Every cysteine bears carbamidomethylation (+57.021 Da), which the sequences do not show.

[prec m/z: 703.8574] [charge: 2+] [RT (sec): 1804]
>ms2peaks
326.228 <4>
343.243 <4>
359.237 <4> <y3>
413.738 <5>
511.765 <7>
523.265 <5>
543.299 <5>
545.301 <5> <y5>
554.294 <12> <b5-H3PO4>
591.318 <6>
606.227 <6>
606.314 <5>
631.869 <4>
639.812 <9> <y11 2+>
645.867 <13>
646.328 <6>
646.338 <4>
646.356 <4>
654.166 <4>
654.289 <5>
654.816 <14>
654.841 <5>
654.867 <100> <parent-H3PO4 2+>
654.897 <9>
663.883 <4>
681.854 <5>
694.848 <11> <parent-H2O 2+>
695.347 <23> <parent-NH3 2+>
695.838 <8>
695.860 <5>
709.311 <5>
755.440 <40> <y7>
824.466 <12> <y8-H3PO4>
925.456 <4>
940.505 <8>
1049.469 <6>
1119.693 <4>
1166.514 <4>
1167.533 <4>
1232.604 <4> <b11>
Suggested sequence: KLENS[Phospho]PLGEALR, probability 99%
Modifications: phosphorylation on S5 | Precursor error: +2.6 ppm | Bond coverage: 5 of 11 | Source protein: OCIA domain-containing protein 1 (OCIAD1, Q9NX40) | Residues: 104-115 | Taxon: Homo sapiens | Order taken from the database: L2-S5, P6-L7, G8-E9, A10-L11

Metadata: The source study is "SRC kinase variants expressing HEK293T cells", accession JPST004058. Taxon: Homo sapiens. Experimental condition: strain: HEK293T; material: cell lysate; extract: TiO2 phosphopeptide enrichment. Cleavage enzyme: trypsin.